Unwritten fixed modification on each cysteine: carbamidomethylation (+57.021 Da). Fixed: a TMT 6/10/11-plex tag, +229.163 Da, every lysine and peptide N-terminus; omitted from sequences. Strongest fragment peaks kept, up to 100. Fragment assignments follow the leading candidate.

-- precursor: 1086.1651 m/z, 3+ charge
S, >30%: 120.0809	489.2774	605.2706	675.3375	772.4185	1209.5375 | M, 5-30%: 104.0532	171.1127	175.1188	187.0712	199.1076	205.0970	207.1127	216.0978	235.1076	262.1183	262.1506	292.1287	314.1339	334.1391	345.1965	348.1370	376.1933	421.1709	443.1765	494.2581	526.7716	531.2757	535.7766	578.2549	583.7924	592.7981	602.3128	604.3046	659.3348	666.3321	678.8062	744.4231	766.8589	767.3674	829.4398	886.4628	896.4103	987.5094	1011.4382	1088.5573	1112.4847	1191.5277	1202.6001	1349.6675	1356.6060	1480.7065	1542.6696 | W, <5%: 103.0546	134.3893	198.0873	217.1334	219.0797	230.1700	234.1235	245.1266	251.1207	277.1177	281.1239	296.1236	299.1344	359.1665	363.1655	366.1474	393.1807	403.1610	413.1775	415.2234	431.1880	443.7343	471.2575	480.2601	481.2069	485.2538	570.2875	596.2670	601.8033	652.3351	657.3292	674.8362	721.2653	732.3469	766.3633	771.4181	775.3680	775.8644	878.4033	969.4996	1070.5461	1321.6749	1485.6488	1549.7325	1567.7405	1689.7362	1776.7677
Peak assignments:
m/z 175.1188: y1 +R
m/z 262.1506: y2 +S
m/z 376.1933: y3 +N
m/z 489.2774: y4 +L
m/z 604.3046: y5 +D
m/z 767.3674: y6 +Y
m/z 896.4103: y7 +E
m/z 1011.4382: y8 +D
m/z 1112.4847: y9 +T
m/z 1209.5375: y10 +P
m/z 605.2706: y10^2
m/z 1356.6060: y11 +F
m/z 678.8062: y11^2
m/z 1485.6488: y12 +E
m/z 1542.6696: y13 +G
m/z 1689.7362: y14 +F
m/z 1776.7677: y15 +S
m/z 345.1965: b1 +D
m/z 531.2757: b2 +W
m/z 602.3128: b3 +A
m/z 659.3348: b4 +G
m/z 772.4185: b5 +I
m/z 829.4398: b6 +G
m/z 886.4628: b7 +G
m/z 987.5094: b8 +T
m/z 1088.5573: b9 +T
m/z 1202.6001: b10 +N
m/z 1349.6675: b11 +F
m/z 1480.7065: b12 +M
m/z 1567.7405: b13 +S
m/z 245.1266: y2-NH3
m/z 359.1665: y3-NH3
m/z 878.4033: y7-H2O
m/z 1191.5277: y10-H2O
m/z 596.2670: y10-H2O^2
m/z 969.4996: b8-H2O
m/z 1070.5461: b9-H2O
m/z 1549.7325: b13-H2O
m/z 744.4231: a5
m/z 1321.6749: a11
m/z 171.1127: GI internal
m/z 187.0712: GE internal
m/z 198.0873: TN-H2O internal
m/z 199.1076: PT internal
m/z 205.0970: FG internal
m/z 207.1127: SF-CO internal
m/z 216.0978: TN internal
m/z 219.0797: MS internal
m/z 234.1235: NF-CO internal
m/z 235.1076: SF internal
m/z 262.1183: NF internal
m/z 277.1177: EF internal
m/z 292.1287: SFG internal
m/z 296.1236: PTD-H2O internal
m/z 314.1339: PTD internal
m/z 334.1391: FGE internal
m/z 348.1370: FMS-H2O internal
m/z 363.1655: TNF internal
m/z 366.1474: FMS internal
m/z 421.1709: SFGE internal
m/z 443.1765: PTDE internal
m/z 481.2069: FGEF internal
m/z 721.2653: PTDEYD internal
m/z 104.0532: Imm-M
m/z 120.0809: Imm-F
m/z 230.1700: intact tag
Candidate: DWAGIGGTTNFMSFGEFPTDEYDLNSR 0.99
Modifications: only the fixed ones | Molecular formula: C142[13C]4H207N34[15N]O48S | Precursor mass error: +2.4 ppm | Explained intensity: 76% | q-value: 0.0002 | Residues whose order the peaks leave open: none

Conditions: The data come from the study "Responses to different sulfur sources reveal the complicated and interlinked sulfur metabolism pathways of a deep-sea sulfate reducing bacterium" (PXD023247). Origin (species): Oceanidesulfovibrio marinus. Sample details: run type: fraction series; strain: CS1; material: cells. The protease here was trypsin. Acquisition details: instrument Q Exactive Plus, fragmentation HCD.